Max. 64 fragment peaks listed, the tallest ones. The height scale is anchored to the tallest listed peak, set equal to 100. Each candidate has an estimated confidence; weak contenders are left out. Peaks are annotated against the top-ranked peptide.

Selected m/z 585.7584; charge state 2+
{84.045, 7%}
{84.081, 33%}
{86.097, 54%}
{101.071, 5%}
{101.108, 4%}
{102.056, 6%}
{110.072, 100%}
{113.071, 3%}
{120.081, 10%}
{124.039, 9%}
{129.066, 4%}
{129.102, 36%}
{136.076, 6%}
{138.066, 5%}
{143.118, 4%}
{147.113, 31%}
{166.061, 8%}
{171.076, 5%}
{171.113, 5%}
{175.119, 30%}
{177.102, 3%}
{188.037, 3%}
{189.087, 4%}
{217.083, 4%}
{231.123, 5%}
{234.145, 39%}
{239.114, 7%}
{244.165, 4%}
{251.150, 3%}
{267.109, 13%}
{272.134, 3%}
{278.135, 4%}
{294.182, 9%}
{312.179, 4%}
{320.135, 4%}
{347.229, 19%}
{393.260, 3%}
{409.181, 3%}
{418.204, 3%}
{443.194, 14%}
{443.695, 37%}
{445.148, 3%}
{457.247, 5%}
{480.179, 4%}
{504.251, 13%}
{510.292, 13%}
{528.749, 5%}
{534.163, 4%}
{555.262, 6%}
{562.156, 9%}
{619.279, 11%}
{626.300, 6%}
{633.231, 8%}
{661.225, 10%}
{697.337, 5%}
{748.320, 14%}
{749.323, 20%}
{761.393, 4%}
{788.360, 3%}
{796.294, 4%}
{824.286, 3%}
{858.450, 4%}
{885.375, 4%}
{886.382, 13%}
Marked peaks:
- 84.081: K-NH3 immonium
- 86.097: L/I immonium
- 101.108: K immonium
- 110.072: H immonium
- 129.102: y1-H2O
- 136.076: Y immonium
- 147.113: y1
- 189.087: a2
- 217.083: b2
- 234.145: y2
- 347.229: y3
- 445.148: internal-GC(triox)HV
- 510.292: y4
- 534.163: a5
- 562.156: b5
- 633.231: a6
- 661.225: b6
- 796.294: a7
- 824.286: b7
Hits:
1. TDGC(triox)HVYLSK [85%]
Mods: trioxidation on C4
Formula: C48H75N13O19S
Intensity explained: 53%
From protein: Adenylyl cyclase-associated protein (CAP1, A0A8C0YXX5)
Species: Canis lupus
Measured neutral mass: 1169.502 Da
Order not fixed by the main ion series: T1-D2, G3-H5

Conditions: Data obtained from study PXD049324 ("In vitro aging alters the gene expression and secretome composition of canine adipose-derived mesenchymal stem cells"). Taxon: Canis lupus familiaris. Experimental condition: strain: adipose-derived mesenchymal stem cells; material: secretome (conditioned culture medium); health: healthy donor; medium: serum-free DMEM low glucose, 48 h; extract: TCA/deoxycholate protein precipitation, trypsin digest. enzyme=trypsin. The instrument used was Q Exactive Plus.